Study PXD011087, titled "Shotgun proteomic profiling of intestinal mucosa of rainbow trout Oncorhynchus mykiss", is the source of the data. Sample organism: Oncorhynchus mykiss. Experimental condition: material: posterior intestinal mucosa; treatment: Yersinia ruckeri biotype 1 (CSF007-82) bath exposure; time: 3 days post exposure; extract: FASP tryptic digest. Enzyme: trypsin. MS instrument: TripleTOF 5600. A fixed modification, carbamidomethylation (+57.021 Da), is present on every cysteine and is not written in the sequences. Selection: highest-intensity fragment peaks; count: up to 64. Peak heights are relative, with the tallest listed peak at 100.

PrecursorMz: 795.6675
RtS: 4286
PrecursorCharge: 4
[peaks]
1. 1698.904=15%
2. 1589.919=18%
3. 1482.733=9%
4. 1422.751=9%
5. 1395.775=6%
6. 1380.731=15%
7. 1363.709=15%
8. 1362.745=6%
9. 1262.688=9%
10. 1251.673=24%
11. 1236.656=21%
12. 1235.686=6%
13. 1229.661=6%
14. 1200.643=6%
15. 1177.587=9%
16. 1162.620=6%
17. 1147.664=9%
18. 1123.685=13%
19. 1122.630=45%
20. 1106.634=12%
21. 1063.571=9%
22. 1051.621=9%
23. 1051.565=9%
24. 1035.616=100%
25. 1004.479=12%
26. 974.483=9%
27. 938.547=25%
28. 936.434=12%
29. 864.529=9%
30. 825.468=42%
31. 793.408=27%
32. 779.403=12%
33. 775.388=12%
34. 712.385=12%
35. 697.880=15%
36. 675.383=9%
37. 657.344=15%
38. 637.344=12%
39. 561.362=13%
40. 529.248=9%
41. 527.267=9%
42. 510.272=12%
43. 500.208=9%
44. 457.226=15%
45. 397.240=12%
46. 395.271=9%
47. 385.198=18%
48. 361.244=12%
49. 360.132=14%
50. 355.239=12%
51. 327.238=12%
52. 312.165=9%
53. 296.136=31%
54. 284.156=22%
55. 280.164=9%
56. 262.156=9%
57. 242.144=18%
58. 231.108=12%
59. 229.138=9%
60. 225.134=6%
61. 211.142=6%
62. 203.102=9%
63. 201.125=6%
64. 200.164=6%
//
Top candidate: GHTITVVRPSTSWYITEESPLYTSITIK, near certain
Monoisotopic mass: 3178.6550 Da
Precursor mass error: -4.4 ppm
Share of listed intensity explained: 46%
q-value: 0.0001
Measured neutral mass: 3178.641 Da
Order taken from the database: G1-T3, I4-T5, V6-S12, Y22-T23, S24-I25, T26-K28
Labelled peaks: {"201.125": "int TV", "211.142": "int PL", "296.136": "b_3", "361.244": "y_3", "510.272": "b_5", "561.362": "y_5", "793.408": "b_14 2+", "825.468": "y_7", "938.547": "y_8", "1035.616": "y_9", "1122.630": "y_10", "1236.656": "b_12", "1251.673": "y_11", "1363.709": "y_12-NH3", "1380.731": "y_12", "1422.751": "b_13", "1698.904": "b_15"}